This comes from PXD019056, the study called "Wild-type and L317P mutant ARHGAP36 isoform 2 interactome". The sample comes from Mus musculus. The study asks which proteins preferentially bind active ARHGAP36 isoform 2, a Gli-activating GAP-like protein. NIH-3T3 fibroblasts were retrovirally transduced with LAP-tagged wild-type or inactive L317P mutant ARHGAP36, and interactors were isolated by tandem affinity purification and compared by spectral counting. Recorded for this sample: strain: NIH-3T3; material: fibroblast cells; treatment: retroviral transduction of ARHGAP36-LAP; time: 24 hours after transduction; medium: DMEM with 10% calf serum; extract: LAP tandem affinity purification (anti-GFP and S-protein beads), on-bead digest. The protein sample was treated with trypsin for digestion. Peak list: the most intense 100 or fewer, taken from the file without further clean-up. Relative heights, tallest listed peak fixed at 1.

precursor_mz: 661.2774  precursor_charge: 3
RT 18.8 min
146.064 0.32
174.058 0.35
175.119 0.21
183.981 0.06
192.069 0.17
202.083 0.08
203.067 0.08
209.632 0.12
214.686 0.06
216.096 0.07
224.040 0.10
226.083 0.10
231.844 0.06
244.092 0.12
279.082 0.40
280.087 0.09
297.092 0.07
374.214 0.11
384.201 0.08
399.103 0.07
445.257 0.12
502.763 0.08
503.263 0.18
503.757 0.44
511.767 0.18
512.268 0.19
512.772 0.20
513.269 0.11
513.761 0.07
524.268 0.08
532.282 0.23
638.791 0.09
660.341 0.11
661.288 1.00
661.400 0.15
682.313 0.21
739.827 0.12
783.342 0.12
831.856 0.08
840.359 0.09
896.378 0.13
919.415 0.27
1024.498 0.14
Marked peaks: y1 +R 175.119 | y3 +AQ 374.214 | y4 +A 445.257 | y5 +S 532.282 | y9 919.415 | y10²⁺ +K 524.268 | y12²⁺ +ND 638.791 | y13²⁺ +S 682.313 | y14²⁺ +D 739.827 | y15²⁺ +S 783.342 | y16²⁺ +N 840.359 | b1 +(ac)-M 174.058 | y16-NH3²⁺ 831.856 | y17-NH3²⁺ 896.378 | a1 146.064 | int NS 202.083 | int SD 203.067 | int QS 216.096 | int EN-H2O 226.083 | int EN 244.092
Proposed sequence: (ac)-MENSDSNDKGSDQSAAQR
Conf.: 99%
Alternative assignments: none
Mods: acetylation on the N-terminus; Chemical formula: C74H120N26O36S; Calculated mass: 1980.8079 Da; Intensity explained: 42%; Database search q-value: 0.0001; Neutral mass: 1980.810 Da